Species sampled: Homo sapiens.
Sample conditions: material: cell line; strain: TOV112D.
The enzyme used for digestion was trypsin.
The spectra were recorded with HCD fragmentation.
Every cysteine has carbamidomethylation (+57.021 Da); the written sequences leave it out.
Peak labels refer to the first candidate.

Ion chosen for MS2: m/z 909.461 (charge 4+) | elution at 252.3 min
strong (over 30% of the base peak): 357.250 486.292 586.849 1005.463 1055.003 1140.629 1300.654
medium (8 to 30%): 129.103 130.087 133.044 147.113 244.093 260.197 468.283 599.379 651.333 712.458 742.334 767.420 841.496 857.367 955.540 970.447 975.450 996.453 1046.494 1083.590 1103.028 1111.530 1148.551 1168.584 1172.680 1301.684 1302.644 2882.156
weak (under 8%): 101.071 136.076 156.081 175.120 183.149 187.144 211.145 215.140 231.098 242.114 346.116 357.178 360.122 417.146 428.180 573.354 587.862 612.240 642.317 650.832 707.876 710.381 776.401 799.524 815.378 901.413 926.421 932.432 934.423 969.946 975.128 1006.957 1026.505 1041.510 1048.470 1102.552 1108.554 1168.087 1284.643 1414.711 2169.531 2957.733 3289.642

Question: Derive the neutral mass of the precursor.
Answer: 3633.815 Da, the result of (m/z minus 1.00728) times 4.

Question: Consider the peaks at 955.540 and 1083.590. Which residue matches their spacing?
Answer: The residue matching the gap of 128.050 is glutamine (Q), residue mass 128.059.

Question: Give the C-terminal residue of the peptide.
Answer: That is lysine (K).

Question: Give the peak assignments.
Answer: 147.113 [y1 +K] | 260.197 [y2 +L] | 357.250 [y3 +P] | 486.292 [y4 +E] | 599.379 [y5 +L] | 712.458 [y6 +L] | 841.496 [y7 +E] | 955.540 [y8 +N] | 1083.590 [y9 +Q] | 1140.629 [y10 +G] | 1300.654 [y11 +C] | 650.832 [y11^2] | 428.180 [b5] | 742.334 [b8 +SNL] | 857.367 [b9 +D] | 934.423 [b19^2] | 969.946 [b20^2 +A] | 1005.463 [b21^2 +A] | 1055.003 [b22^2 +V] | 1111.530 [b23^2 +L] | 1168.087 [b24^2 +L] | 129.103 [y1-H2O] | 130.087 [y1-NH3] | 468.283 [y4-H2O] | 642.317 [y11-NH3^2] | 1301.684 [y24-H2O^2] | 996.453 [b21-H2O^2] | 1046.494 [b22-NH3^2] | 1102.552 [b23-H2O^2] | 1103.028 [b23-NH3^2] | 101.071 [a2] | 183.149 [int. PL-CO] | 211.145 [int. PL] | 231.098 [int. TE] | 242.114 [int. GPS] | 244.093 [int. NE] | 346.116 [int. CGQ] | 357.178 [int. NEL] | 133.044 [immonium C(cam)] | 651.333 [y11^2 iso1] | 1168.584 [b24^2 iso1]

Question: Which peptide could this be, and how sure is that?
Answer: AGPSDSNLDGTVTEMAIHAAAVLLCGQNELLEPLK [high]